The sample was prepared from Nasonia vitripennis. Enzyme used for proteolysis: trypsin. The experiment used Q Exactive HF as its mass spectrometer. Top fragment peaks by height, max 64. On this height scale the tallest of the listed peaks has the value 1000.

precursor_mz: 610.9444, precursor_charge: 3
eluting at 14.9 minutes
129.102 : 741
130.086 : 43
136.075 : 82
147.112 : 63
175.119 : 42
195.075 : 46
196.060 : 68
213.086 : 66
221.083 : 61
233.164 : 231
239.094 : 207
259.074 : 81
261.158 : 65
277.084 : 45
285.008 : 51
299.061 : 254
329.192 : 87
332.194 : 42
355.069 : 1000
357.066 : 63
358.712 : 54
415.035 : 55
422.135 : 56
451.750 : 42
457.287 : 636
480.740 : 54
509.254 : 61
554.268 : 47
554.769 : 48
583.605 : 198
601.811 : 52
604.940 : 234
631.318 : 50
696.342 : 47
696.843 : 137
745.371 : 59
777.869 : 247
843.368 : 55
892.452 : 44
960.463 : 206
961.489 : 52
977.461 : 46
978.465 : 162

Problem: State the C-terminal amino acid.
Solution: Lysine (K).

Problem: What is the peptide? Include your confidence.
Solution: EM[+15.9949]YMDKDGEMKPGRK
Confidence: 99%
Competing matches: none

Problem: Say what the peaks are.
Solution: 129.102 (y1-H2O), 130.086 (y1-NH3), 136.075 (Imm-Y), 147.112 (y1), 213.086 (b2-CH4SO), 259.074 (b2-H2O), 277.084 (b2), 358.712 (y6++), 422.135 (b3-H2O), 451.750 (y8++), 457.287 (y4), 509.254 (y9++), 604.940 (p-H2O+++), 696.342 (y12++), 777.869 (y13++)

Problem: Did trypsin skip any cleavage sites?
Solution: The chain stayed uncut after K6 and R14, which makes 2.

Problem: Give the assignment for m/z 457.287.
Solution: m/z 457.287 is y4: the last 4 residues (PGRK), charge 1+.

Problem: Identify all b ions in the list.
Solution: b2.